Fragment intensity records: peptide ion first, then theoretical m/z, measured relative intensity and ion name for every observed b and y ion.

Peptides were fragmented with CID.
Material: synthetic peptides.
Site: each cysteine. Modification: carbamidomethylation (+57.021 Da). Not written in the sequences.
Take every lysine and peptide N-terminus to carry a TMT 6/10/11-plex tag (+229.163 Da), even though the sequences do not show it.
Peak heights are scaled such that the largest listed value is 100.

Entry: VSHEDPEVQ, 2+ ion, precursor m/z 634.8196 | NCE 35
(246.145 8) "y2"
(399.203 12) "b5^2"
(416.271 1) "b2"
(427.188 1) "y7^2"
(447.730 5) "b6^2"
(470.704 1) "y8^2"
(472.240 50) "y4"
(512.251 46) "b7^2"
(553.330 8) "b3"
(561.785 88) "b8^2"
(587.267 3) "y5"
(682.372 3) "b4"
(797.399 100) "b5"
(1023.494 6) "b7"
(1122.563 7) "b8"

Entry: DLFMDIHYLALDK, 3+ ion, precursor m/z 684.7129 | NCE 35
(345.197 1) "b1"
(376.276 25) "y1"
(458.281 1) "b2"
(491.303 31) "y2"
(544.819 8) "y7^2"
(551.284 100) "b7^2"
(601.361 38) "y8^2"
(604.387 37) "y3"
(605.350 15) "b3"
(632.815 82) "b8^2"
(658.874 3) "y9^2"
(689.357 20) "b9^2"
(724.394 2) "y10^2"
(724.876 78) "b10^2"
(736.390 1) "b4"
(781.418 17) "b11^2"
(788.508 44) "y5"
(838.931 20) "b12^2"
(851.417 61) "b5"
(854.471 3) "y12^2"
(951.571 29) "y6"
(964.501 33) "b6"
(1101.560 3) "b7"

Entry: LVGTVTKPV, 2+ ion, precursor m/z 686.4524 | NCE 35
(343.254 22) "b1"
(442.323 17) "b2"
(499.344 6) "b3"
(572.397 6) "y3"
(579.387 100) "b7^2"
(600.392 9) "b4"
(627.913 3) "b8^2"
(673.445 13) "y4"
(699.460 7) "b5"
(772.513 8) "y5"
(800.508 6) "b6"
(873.561 6) "y6"
(930.582 28) "y7"
(1029.651 24) "y8"
(1157.766 1) "b7"

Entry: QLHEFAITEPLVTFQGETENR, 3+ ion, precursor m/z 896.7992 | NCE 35
(289.162 5) "y2"
(353.162 1) "y6^2"
(358.229 2) "b1"
(369.211 15) "b4^2"
(417.191 1) "y7^2"
(418.204 2) "y3"
(442.745 13) "b5^2"
(471.313 5) "b2"
(478.264 64) "b6^2"
(519.252 25) "y4"
(534.806 51) "b7^2"
(541.249 4) "y9^2"
(585.329 15) "b8^2"
(608.372 3) "b3"
(647.325 3) "y11^2"
(648.295 19) "y5"
(649.851 67) "b9^2"
(695.852 67) "y12^2"
(698.377 19) "b10^2"
(705.316 44) "y6"
(737.414 6) "b4"
(754.919 46) "b11^2"
(760.373 11) "y13^2"
(804.453 100) "b12^2"
(810.897 11) "y14^2"
(833.375 39) "y7"
(854.977 24) "b13^2"
(867.439 19) "y15^2"
(884.483 10) "b5"
(928.511 11) "b14^2"
(955.520 6) "b6"
(976.492 7) "y17^2"
(980.443 29) "y8"
(992.541 69) "b15^2"
(1021.051 23) "b16^2"
(1041.013 3) "y18^2"
(1068.604 17) "b7"
(1081.491 54) "y9"
(1085.573 55) "b17^2"
(1109.542 4) "y19^2"
(1136.097 20) "b18^2"
(1166.084 3) "y20^2"
(1169.652 9) "b8"
(1180.559 11) "y10"
(1200.618 20) "b19^2"
(1257.639 24) "b20^2"
(1293.643 3) "y11"
(1298.694 34) "b9"
(1390.696 53) "y12"
(1508.831 3) "b11"
(1519.739 7) "y13"
(1620.786 7) "y14"
(1733.870 2) "y15"

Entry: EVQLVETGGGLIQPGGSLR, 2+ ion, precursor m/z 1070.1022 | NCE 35
(359.213 18) "b1"
(432.257 2) "y4"
(458.281 18) "b2"
(470.782 1) "y9^2"
(489.278 2) "y5"
(586.340 100) "b3"
(671.360 7) "y14^2"
(699.424 37) "b4"
(714.389 24) "y7"
(798.492 47) "b5"
(827.473 17) "y8"
(927.535 38) "b6"
(940.557 7) "y9"
(997.579 10) "y10"
(1028.583 25) "b7"
(1054.600 16) "y11"
(1085.604 3) "b8"
(1111.622 32) "y12"
(1142.625 2) "b9"
(1199.647 10) "b10"
(1212.670 42) "y13"
(1312.731 11) "b11"
(1341.712 48) "y14"
(1425.815 22) "b12"
(1440.781 34) "y15"
(1553.874 52) "b13"
(1650.926 3) "b14"
(1681.923 12) "y17"
(1780.992 18) "y18"
(1965.085 4) "b18"

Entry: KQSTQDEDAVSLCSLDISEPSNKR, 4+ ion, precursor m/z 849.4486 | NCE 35
(323.714 1) "y3^2"
(349.531 2) "y7^3"
(358.247 2) "b2^2"
(367.230 1) "y4^2"
(401.763 1) "b3^2"
(415.756 39) "y5^2"
(452.287 7) "b4^2"
(463.263 1) "y10^3"
(480.277 4) "y6^2"
(492.274 1) "y11^3"
(516.316 7) "b5^2"
(523.793 5) "y7^2"
(532.377 2) "y2"
(545.617 2) "y12^3"
(573.830 67) "b6^2"
(580.335 100) "y8^2"
(587.428 6) "b1"
(612.323 1) "y14^3"
(637.849 20) "y9^2"
(638.351 11) "b7^2"
(645.345 2) "y15^3"
(646.420 5) "y3"
(669.024 2) "y16^3"
(694.391 5) "y10^2"
(695.864 65) "b8^2"
(715.487 5) "b2"
(731.383 80) "b9^2"
(733.452 4) "y4"
(737.907 16) "y11^2"
(750.381 3) "y18^3"
(780.917 51) "b10^2"
(788.723 2) "y19^3"
(817.922 41) "y12^2"
(824.433 22) "b11^2"
(830.505 23) "y5"
(831.409 14) "y20^3"
(874.464 22) "y13^2"
(880.975 12) "b12^2"
(903.566 1) "b4"
(917.980 64) "y14^2"
(959.547 8) "y6"
(960.990 14) "b13^2"
(967.514 19) "y15^2"
(1003.033 48) "y16^2"
(1004.507 13) "b14^2"
(1031.625 3) "b5"
(1046.579 14) "y7"
(1060.546 15) "y17^2"
(1061.049 4) "b15^2"
(1074.225 7) "b23^3"
(1118.562 51) "b16^2"
(1125.068 22) "y18^2"
(1146.652 5) "b6"
(1159.663 9) "y8"
(1175.104 5) "b17^2"
(1182.581 10) "y19^2"
(1218.620 2) "b18^2"
(1246.610 2) "y20^2"
(1274.690 9) "y9"
(1275.694 5) "b7"
(1283.141 15) "b19^2"
(1297.134 4) "y21^2"
(1340.650 2) "y22^2"
(1387.774 2) "y10"
(1390.721 4) "b8"
(1404.680 2) "y23^2"
(1432.205 2) "b22^2"
(1461.759 2) "b9"
(1474.806 3) "y11"
(1560.827 3) "b10"
(1634.837 1) "y12"

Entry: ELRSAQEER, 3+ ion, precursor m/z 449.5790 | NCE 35
(175.119 25) "y1"
(281.135 1) "y4^2"
(304.162 72) "y2"
(314.703 7) "b3^2"
(316.654 1) "y5^2"
(358.219 7) "b4^2"
(359.213 33) "b1"
(360.170 5) "y6^2"
(393.737 5) "b5^2"
(433.204 13) "y3"
(438.220 22) "y7^2"
(457.766 18) "b6^2"
(472.297 8) "b2"
(494.762 78) "y8^2"
(522.288 100) "b7^2"
(561.263 9) "y4"
(586.809 83) "b8^2"
(632.300 6) "y5"
(719.332 10) "y6"
(786.467 1) "b5"

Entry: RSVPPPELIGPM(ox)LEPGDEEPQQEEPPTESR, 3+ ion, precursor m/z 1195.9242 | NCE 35
(383.742 1) "b5^2"
(386.271 2) "b1"
(432.269 1) "b6^2"
(473.303 4) "b2"
(492.241 1) "y4"
(496.790 8) "b7^2"
(553.332 9) "b8^2"
(572.372 35) "b3"
(589.294 5) "y5"
(609.874 10) "b9^2"
(638.385 9) "b10^2"
(649.305 6) "y11^2"
(669.424 7) "b4"
(686.347 100) "y6"
(760.429 7) "b12^2"
(766.477 2) "b5"
(815.389 15) "y7"
(816.971 11) "b13^2"
(835.861 4) "y14^2"
(881.492 77) "b14^2"
(912.898 35) "y16^2"
(930.019 4) "b15^2"
(944.432 11) "y8"
(958.529 2) "b16^2"
(977.419 2) "y17^2"
(992.573 18) "b7"
(1016.043 60) "b17^2"
(1033.961 1) "y18^2"
(1072.491 10) "y9"
(1080.564 7) "b18^2"
(1105.657 17) "b8"
(1107.479 2) "y19^2"
(1145.085 30) "b19^2"
(1156.005 11) "y20^2"
(1184.516 2) "y21^2"
(1218.741 42) "b9"
(1241.058 3) "y22^2"
(1257.641 8) "b21^2"
(1275.762 24) "b10"
(1297.602 55) "y11"
(1321.670 10) "b22^2"
(1372.815 2) "b11"
(1386.192 13) "b23^2"
(1410.648 5) "y25^2"
(1426.645 13) "y12"
(1450.713 73) "b24^2"
(1459.174 4) "y26^2"
(1499.239 10) "b25^2"
(1507.700 98) "y27^2"
(1519.850 3) "b12"
(1555.687 35) "y13"
(1557.235 19) "y28^2"
(1598.290 4) "b27^2"
(1600.751 1) "y29^2"
(1632.934 5) "b13"
(1662.811 23) "b28^2"
(1670.714 5) "y14"
(1706.327 3) "b29^2"
(1727.735 4) "y15"
(1761.977 32) "b14"
(1824.788 80) "y16"
(1953.831 7) "y17"

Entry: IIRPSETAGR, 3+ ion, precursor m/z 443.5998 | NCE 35
(175.119 11) "y1"
(232.140 5) "y2"
(303.178 14) "y3"
(306.723 100) "b3^2"
(343.254 27) "b1"
(355.250 4) "b4^2"
(359.180 28) "y7^2"
(398.766 5) "b5^2"
(404.225 54) "y4"
(437.230 5) "y8^2"
(456.338 27) "b2"
(463.287 32) "b6^2"
(493.773 23) "y9^2"
(513.811 10) "b7^2"
(533.268 24) "y5"
(549.329 48) "b8^2"
(577.840 77) "b9^2"
(612.439 6) "b3"
(620.300 15) "y6"
(717.353 61) "y7"

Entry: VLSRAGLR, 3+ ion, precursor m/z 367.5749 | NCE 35
(144.605 3) "y2^2"
(173.116 3) "y3^2"
(175.119 31) "y1"
(208.634 5) "y4^2"
(286.685 6) "y5^2"
(288.203 8) "y2"
(329.239 47) "b1"
(330.201 9) "y6^2"
(343.232 58) "b4^2"
(345.224 45) "y3"
(378.750 9) "b5^2"
(386.743 23) "y7^2"
(407.261 45) "b6^2"
(416.262 73) "y4"
(442.323 44) "b2"
(463.803 100) "b7^2"
(529.355 19) "b3"
(756.493 3) "b5"
(772.479 2) "y7"
(813.514 2) "b6"

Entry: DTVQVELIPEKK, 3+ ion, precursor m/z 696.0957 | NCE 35
(345.197 5) "b1"
(367.270 8) "y2^2"
(376.276 6) "y1"
(446.245 4) "b2"
(480.318 88) "y4^2"
(536.860 14) "y5^2"
(545.313 12) "b3"
(593.402 14) "y6^2"
(657.924 6) "y7^2"
(673.372 30) "b4"
(707.458 3) "y8^2"
(733.534 4) "y2"
(771.487 5) "y9^2"
(772.440 12) "b5"
(821.021 4) "y10^2"
(856.006 6) "b11^2"
(862.576 4) "y3"
(871.545 8) "y11^2"
(901.483 33) "b6"
(959.629 100) "y4"
(1014.567 32) "b7"
(1072.713 7) "y5"
(1127.651 23) "b8"
(1185.797 2) "y6"
(1314.840 1) "y7"
(1353.746 2) "b10"

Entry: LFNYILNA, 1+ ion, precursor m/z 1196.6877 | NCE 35
(343.254 2) "b1"
(490.323 8) "b2"
(604.366 24) "b3"
(767.429 70) "b4"
(880.513 100) "b5"
(993.597 89) "b6"
(1107.640 57) "b7"

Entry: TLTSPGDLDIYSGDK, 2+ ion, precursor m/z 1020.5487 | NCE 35
(331.218 14) "b1"
(376.276 49) "y1"
(444.302 23) "b2"
(491.303 4) "y2"
(545.350 32) "b3"
(548.324 12) "y3"
(570.311 3) "y8^2"
(632.382 44) "b4"
(635.356 23) "y4"
(704.862 2) "y11^2"
(729.434 1) "b5"
(786.456 4) "b6"
(798.419 31) "y5"
(901.483 100) "b7"
(911.504 81) "y6"
(1026.531 7) "y7"
(1129.594 65) "b9"
(1139.615 82) "y8"
(1242.678 16) "b10"
(1254.641 6) "y9"
(1311.663 11) "y10"
(1405.741 12) "b11"
(1408.716 74) "y11"
(1492.773 4) "b12"
(1495.748 21) "y12"
(1549.795 2) "b13"
(1596.795 17) "y13"
(1664.822 36) "b14"
(1709.880 8) "y14"